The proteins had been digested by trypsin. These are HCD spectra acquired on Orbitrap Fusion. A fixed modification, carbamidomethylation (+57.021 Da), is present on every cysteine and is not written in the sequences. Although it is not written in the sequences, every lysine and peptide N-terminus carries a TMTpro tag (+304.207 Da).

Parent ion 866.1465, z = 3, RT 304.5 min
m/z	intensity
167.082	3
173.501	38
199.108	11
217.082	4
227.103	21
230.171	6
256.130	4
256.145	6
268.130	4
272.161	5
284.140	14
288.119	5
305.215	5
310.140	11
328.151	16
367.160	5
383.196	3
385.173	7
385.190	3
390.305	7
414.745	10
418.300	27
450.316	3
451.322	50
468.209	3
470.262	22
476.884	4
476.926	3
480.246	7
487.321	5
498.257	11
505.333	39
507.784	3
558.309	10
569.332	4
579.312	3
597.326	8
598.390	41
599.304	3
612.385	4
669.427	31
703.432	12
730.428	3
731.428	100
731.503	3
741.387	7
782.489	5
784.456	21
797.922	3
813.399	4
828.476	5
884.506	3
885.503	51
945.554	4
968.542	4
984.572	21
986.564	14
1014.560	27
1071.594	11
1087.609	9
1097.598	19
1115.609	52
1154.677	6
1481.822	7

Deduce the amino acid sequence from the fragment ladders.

Precursor: m/z 866.1465; charge: 3+; neutral mass: 2595.418 Da.

We read the y series from the C-terminus, starting from water plus a proton (19.018):
y1 451.322: +432.304 = K(+304.21)
y2 598.390: +147.068 = F
y3 669.427: +71.037 = A
y4 784.456: +115.029 = D
y5 885.503: +101.047 = T
y6 984.572: +99.069 = V
y8 1154.677: +170.105 = tentatively A + V, or G + L/I, order unknown
y ion 1481.822: +327.145 = a gap that this step does not resolve
Final y -> MH+: 1114.60 = a gap that this step does not resolve

The b series goes from the N-terminus, and its starting value is a proton (1.007):
b1 418.300: +417.293 = L/I with the terminal +304.21
b2 505.333: +87.033 = S
b4 731.428: +226.095 = tentatively E + P, order unknown
b5 828.476: +97.048 = P
b6 1014.560: +186.084 = W
b7 1115.609: +101.049 = T

These singly charged ions give only part of the sequence: LS[226.095 Da]PWT[327.145 Da][170.105 Da]VTDAFK. Mass does not tell L from I, so L stands for either.

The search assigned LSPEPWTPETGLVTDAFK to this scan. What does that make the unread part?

The gap of 226.095 is PE, calculated 226.095.
The gap of 327.145 is PET, calculated 327.143.
The gap of 170.105 is GL, calculated 170.106.
Total: 2595.408 Da calculated, 2595.418 Da from the precursor.

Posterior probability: 99%
Fragment matches:
731.428	b4
1115.609	b7
885.503	y5
451.322	y1
598.390	y2
505.333	b2
669.427	y3
418.300	b1
1014.560	b6
984.572	y6
784.456	y4
227.103	internal-PE
1097.598	b7-H2O
328.151	internal-TPE
986.564	a6
284.140	internal-PW
703.432	a4
498.257	internal-PETGL
310.140	internal-TPE-H2O
199.108	internal-TP
1087.609	a7
597.326	internal-PETGLV
385.173	internal-PETG
390.305	a1
1481.822	y11
256.145	internal-PW-CO
1154.677	y8
487.321	b2-H2O
305.215	intact tag
272.161	internal-TGL
288.119	internal-ETG
828.476	b5
217.082	internal-TD
569.332	y8-NH3^2
385.190	internal-PWT